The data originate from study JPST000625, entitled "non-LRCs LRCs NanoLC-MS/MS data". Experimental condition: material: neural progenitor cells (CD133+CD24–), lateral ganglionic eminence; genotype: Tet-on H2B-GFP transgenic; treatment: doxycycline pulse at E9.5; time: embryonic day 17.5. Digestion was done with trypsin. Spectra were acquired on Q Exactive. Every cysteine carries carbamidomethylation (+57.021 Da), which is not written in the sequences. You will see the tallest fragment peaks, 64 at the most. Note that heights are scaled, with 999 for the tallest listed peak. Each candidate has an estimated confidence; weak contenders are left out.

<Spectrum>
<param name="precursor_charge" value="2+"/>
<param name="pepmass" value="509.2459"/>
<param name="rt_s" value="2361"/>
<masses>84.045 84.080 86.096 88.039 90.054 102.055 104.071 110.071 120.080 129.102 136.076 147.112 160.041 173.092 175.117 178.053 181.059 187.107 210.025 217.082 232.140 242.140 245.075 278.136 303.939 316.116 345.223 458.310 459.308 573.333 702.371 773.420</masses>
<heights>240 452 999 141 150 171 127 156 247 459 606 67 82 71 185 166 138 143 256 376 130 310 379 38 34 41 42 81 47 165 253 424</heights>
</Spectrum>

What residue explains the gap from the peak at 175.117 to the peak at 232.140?
The two peaks differ by 57.023; this matches glycine (G), residue mass 57.021.

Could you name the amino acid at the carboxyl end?
Arginine, symbol R.

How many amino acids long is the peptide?
It has 9 residues.

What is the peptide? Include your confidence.
DEAEDLLGR (almost certain)

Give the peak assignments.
[(84.045, "E-H2O immonium"), (86.096, "L/I immonium"), (88.039, "a1"), (102.055, "E immonium"), (175.117, "y1"), (217.082, "a2"), (232.140, "y2"), (245.075, "b2"), (316.116, "b3"), (345.223, "y3"), (458.310, "y4"), (573.333, "y5"), (702.371, "y6"), (773.420, "y7")]

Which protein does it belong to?
FACT complex subunit SPT16 (Supt16h, Q920B9), residues 445 to 453; number of other genes with the same peptide: 1.

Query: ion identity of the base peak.
m/z: 86.096 | Ion: L/I immonium | Description: the immonium ion of leucine or isoleucine

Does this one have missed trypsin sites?
No site was missed.